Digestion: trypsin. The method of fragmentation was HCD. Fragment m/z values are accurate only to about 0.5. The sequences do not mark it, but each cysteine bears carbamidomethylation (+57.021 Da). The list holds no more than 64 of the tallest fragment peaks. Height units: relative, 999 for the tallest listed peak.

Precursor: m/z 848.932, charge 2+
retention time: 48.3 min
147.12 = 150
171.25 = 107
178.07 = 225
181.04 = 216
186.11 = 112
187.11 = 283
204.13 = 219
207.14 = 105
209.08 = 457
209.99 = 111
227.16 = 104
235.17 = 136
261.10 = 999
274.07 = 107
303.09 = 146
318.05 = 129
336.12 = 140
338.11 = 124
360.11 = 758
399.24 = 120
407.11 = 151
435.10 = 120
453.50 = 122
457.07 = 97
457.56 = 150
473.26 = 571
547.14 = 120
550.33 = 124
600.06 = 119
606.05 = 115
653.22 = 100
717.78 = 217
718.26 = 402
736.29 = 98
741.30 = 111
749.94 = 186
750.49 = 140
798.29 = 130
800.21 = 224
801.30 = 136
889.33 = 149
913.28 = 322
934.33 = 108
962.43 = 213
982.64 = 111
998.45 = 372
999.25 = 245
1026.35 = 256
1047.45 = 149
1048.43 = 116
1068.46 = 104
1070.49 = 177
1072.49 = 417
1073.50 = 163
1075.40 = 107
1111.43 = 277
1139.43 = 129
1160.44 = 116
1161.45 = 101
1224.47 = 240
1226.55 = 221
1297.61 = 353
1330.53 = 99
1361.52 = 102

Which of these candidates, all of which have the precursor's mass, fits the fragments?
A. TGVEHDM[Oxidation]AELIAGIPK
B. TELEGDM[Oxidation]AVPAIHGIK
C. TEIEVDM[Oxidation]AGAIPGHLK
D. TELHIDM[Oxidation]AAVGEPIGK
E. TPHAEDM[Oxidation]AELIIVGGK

TPHAEDM[Oxidation]AELIIVGGK, labeled E. The counts of b and y ions that match are 3 for A, 6 for B, 5 for C, 5 for D and 15 for E.

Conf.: 99%
Peak labels:
y1: 147.12
y2: 204.13
y3: 261.10
y4: 360.11
y5: 473.26
y13: 1361.52
y14++: 749.94
b3: 336.12
b4: 407.11
b7: 798.29
b9: 998.45
b10: 1111.43
b11: 1224.47
y2-H2O: 186.11
b2-H2O: 181.04
b3-H2O: 318.05
b9 M+1: 999.25